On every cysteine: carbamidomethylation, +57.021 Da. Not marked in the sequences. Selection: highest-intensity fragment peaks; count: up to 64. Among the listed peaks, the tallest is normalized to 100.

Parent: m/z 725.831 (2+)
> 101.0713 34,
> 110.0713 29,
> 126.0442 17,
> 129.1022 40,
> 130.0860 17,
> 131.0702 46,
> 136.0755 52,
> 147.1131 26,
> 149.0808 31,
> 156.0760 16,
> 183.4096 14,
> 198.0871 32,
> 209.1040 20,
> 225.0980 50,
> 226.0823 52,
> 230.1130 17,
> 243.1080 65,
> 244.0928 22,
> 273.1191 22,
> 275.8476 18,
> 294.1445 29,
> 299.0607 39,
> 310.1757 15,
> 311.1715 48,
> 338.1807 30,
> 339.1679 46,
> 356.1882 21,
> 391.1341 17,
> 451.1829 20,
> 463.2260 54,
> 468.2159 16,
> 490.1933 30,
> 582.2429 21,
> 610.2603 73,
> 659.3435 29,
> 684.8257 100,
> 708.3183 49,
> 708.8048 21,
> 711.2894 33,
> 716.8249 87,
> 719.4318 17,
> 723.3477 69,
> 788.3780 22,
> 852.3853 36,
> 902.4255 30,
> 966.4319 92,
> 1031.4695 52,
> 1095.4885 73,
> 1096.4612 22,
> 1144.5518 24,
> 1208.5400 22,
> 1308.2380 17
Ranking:
1. QNIENEIM[+15.9949]SSNR - 0.99
Mods: oxidation on M8 | Formula: C56H95N19O24S | Theoretical neutral mass: 1449.6518 Da | Cleavages seen: 7 of 11 | Measured neutral mass: 1449.647 Da
Annotated peaks: y4 (463.2260), y5 +M[+15.9949] (610.2603), y6 +I (723.3477), y7 +E (852.3853), y8 +N (966.4319), y9 +E (1095.4885), y10 +I (1208.5400), b2 +QN (243.1080), b3 +I (356.1882), y6-64 (659.3435), y7-64 (788.3780), y8-64 (902.4255), y9-64 (1031.4695), y10-64 (1144.5518), b2-18 (225.0980), b2-17 (226.0823), b3-18 (338.1807), b3-17 (339.1679), b4-17 (468.2159), b5-17 (582.2429), b6-17 (711.2894), a1 (101.0713), precursor-18^2 (716.8249), internal-EN (244.0928)

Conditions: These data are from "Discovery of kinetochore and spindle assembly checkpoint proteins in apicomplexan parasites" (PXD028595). The analysed material came from Plasmodium berghei anka. Experimental condition: strain: ANKA; extract: immunoprecipitation (on-bead digest). The measurements were made on Q Exactive HF.